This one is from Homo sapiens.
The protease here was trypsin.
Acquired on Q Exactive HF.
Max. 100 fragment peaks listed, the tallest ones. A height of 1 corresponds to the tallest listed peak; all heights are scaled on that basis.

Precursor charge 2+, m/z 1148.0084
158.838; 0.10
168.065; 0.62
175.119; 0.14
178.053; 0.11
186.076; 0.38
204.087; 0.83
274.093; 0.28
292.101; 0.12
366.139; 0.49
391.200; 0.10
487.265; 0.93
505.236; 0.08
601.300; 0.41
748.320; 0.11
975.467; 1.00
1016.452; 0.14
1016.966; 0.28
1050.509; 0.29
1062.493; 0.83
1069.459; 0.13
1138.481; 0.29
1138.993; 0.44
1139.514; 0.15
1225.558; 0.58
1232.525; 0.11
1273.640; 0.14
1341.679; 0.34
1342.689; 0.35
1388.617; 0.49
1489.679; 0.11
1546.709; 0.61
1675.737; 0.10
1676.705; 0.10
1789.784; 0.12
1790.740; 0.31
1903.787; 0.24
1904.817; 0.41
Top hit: FN[+0.9840]KNNEGTYYSPNYNPQSR picked at isotope +1, 0.65 / FNKNN[+0.9840]EGTYYSPNYNPQSR picked at isotope +1, 0.20
Organism: Homo sapiens
Fragment matches (top candidate):
175.119 y1
391.200 b3
487.265 y4
505.236 b4
601.300 y5
748.320 b6
975.467 y8
1016.452 y17²⁺
1062.493 y9
1069.459 b9
1138.481 p-H2O²⁺
1138.993 p-NH3²⁺
1225.558 y10
1232.525 b10
1388.617 y11
1489.679 y12
1546.709 y13
1675.737 y14
1676.705 b14-NH3
1789.784 y15
1790.740 b15-NH3
1903.787 y16
1904.817 b16